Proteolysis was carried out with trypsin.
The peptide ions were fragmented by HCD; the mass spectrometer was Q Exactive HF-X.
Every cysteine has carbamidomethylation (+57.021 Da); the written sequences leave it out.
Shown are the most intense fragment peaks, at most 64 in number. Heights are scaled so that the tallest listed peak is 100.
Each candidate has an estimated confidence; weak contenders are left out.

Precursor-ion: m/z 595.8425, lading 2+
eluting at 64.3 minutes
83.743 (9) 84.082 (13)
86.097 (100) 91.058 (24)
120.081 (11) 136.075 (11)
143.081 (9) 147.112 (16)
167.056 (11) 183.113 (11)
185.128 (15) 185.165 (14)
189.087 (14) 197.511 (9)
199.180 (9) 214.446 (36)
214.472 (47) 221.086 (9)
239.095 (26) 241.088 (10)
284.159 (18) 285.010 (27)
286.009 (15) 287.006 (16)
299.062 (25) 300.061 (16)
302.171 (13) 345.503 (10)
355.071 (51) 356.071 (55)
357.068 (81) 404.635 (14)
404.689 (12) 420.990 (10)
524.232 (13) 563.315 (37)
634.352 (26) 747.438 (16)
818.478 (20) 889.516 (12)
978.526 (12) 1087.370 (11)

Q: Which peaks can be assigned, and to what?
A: y1 +K = 147.112; y5 = 563.315; y6 +A = 634.352; y7 +L = 747.438; y8 +A = 818.478; y9 +A = 889.516; b2 +ST = 189.087; b3 +L = 302.171; b3-H2O = 284.159; immonium K-NH3 = 84.082; immonium L/I = 86.097; immonium F = 120.081

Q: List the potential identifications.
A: STLAALAPAFTK [0.99]